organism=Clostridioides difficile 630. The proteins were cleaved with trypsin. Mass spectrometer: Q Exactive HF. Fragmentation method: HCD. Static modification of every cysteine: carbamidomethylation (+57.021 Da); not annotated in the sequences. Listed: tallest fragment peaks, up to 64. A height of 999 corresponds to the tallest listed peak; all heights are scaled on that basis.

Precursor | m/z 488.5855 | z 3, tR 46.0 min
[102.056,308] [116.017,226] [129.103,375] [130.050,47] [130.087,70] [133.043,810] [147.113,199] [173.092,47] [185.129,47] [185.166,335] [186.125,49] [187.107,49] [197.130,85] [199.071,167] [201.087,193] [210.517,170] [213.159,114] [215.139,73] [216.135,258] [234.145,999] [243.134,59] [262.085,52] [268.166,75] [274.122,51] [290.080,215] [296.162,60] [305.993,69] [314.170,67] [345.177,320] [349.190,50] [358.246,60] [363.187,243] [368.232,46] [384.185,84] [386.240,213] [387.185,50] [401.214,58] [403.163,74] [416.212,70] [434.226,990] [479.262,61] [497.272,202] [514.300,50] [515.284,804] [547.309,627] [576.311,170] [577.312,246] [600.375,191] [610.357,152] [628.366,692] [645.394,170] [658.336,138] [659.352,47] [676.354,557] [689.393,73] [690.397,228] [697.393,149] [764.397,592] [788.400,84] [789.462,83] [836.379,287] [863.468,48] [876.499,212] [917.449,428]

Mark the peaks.
147.113: y(1)+ +K, 234.145: y(2)+ +S, 363.187: y(3)+ +E, 434.226: y(4)+ +A, 547.309: y(5)+ +I, 676.354: y(6)+ +E, 836.379: y(7)+ +C, 186.125: b(2)+ +KG, 386.240: b(4)+ +SL, 515.284: b(5)+ +E, 628.366: b(6)+ +L, 788.400: b(7)+ +C, 917.449: b(8)+ +E, 129.103: y(1)-H2O+, 130.087: y(1)-NH3+, 216.135: y(2)-H2O+, 345.177: y(3)-H2O+, 173.092: y(3)-H2O++, 416.212: y(4)-H2O+, 658.336: y(6)-H2O+, 368.232: b(4)-H2O+, 497.272: b(5)-H2O+, 610.357: b(6)-H2O+, 358.246: a(4)+, 600.375: a(6)+, 185.129: internal IA, 201.087: internal AE, 215.139: internal LE-CO, 243.134: internal LE, 262.085: internal CE-CO, 274.122: internal LC, 290.080: internal CE, 296.162: internal EIA-H2O, 314.170: internal EIA, 387.185: internal GSLE, 403.163: internal ELC, 102.056: imm. E, 133.043: imm. C(cam)

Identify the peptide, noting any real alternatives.
KGSLELCEIAESK (0.99)

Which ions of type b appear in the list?
b2, b4, b5, b6, b7 and b8.

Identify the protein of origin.
(R)-2-hydroxyisocaproyl-CoA dehydratase alpha subunit (hadB, Q5U924), residues 65 to 77; number of other genes with the same peptide: 2.

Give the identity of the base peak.
The ion y(2)+ gives the peak at m/z 234.145; it corresponds to the last 2 residues (SK), charge 1+.